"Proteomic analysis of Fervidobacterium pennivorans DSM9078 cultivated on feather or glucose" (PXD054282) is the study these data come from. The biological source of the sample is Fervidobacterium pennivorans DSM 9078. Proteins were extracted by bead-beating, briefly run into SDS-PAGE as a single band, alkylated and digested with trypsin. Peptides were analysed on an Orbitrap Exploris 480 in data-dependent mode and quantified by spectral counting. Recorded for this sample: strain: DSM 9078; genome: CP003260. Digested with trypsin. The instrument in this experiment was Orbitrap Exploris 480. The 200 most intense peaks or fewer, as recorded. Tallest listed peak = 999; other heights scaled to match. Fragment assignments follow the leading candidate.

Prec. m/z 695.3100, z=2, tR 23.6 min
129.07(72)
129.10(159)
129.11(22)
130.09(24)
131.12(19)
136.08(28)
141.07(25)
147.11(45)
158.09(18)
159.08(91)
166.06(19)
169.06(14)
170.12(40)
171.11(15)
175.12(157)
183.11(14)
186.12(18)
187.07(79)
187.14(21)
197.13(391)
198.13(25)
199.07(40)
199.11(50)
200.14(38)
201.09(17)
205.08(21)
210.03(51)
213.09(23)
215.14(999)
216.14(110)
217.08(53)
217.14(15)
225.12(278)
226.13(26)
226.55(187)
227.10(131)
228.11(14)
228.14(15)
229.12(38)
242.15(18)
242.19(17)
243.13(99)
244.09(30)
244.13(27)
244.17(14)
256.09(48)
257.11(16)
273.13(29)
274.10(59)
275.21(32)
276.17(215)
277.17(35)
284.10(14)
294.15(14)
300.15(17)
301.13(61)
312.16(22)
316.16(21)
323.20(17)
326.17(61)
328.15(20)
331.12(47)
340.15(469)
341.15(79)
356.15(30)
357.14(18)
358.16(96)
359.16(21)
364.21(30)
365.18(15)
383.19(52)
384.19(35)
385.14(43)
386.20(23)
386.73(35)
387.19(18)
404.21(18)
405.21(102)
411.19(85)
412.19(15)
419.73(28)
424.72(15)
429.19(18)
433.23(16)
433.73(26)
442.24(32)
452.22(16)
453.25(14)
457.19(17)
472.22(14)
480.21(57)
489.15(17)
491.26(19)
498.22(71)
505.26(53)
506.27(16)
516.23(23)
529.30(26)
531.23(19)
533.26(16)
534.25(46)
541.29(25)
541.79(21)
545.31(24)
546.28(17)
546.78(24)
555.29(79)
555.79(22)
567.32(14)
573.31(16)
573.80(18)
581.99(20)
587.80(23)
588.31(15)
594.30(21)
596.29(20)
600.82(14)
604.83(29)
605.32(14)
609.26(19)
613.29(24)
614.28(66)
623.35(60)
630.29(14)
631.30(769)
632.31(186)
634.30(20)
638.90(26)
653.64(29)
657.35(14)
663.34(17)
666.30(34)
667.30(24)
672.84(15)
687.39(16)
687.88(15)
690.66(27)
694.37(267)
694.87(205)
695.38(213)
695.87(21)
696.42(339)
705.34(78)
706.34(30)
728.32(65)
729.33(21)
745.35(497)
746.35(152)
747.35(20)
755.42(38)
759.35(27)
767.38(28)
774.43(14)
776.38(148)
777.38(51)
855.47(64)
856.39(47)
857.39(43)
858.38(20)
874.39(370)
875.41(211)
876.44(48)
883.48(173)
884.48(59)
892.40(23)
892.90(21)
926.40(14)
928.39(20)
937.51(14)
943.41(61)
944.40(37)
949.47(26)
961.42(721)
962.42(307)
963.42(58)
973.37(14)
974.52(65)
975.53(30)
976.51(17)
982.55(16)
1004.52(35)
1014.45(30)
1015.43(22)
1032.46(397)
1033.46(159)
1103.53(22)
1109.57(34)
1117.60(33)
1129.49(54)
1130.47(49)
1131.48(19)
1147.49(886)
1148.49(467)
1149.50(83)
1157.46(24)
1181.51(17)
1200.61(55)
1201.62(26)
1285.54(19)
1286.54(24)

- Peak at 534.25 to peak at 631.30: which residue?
  Observed difference: 97.05. Matching residue: proline (P). Residue mass: 97.05.

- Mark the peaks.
  129.11 is Imm-R | 141.07 is internal AS-H2O | 158.09 is y1-NH3 | 159.08 is internal AS | 175.12 is y1 | 187.07 is internal DA | 199.07 is internal SE-H2O | 199.11 is internal PE-CO | 215.14 is a2 | 216.14 is a2 13C | 217.08 is internal SE | 217.14 is a2 13C2 | 225.12 is b2-H2O | 226.13 is b2-H2O 13C | 227.10 is internal PE | 229.12 is internal ID | 243.13 is b2 | 244.09 is internal EN | 256.09 is internal DAS-H2O | 274.10 is internal DAS | 276.17 is y2 | 277.17 is y2 13C | 300.15 is internal IDA | 331.12 is internal SEN | 340.15 is b3-H2O | 341.15 is b3-H2O 13C | 358.16 is b3 | 359.16 is b3 13C | 387.19 is internal IDAS | 405.21 is y3 | 411.19 is b4-H2O | 412.19 is b4-H2O 13C | 429.19 is b4 | 457.19 is internal PEET | 498.22 is b5-H2O | 516.23 is b5 | 534.25 is y4 | 613.29 is y5-H2O | 614.28 is y5-NH3 | 631.30 is y5 | 632.31 is y5 13C | 728.32 is y6-NH3 | 745.35 is y6 | 746.35 is y6 13C | 747.35 is y6 13C2 | 874.39 is y7 | 943.41 is y8-H2O | 961.42 is y8 | 962.42 is y8 13C | 1014.45 is y9-H2O | 1015.43 is y9-NH3 | 1032.46 is y9 | 1033.46 is y9 13C | 1147.49 is y10 | 1148.49 is y10 13C

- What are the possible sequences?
  * EIDASENPEETR (confident, 99%)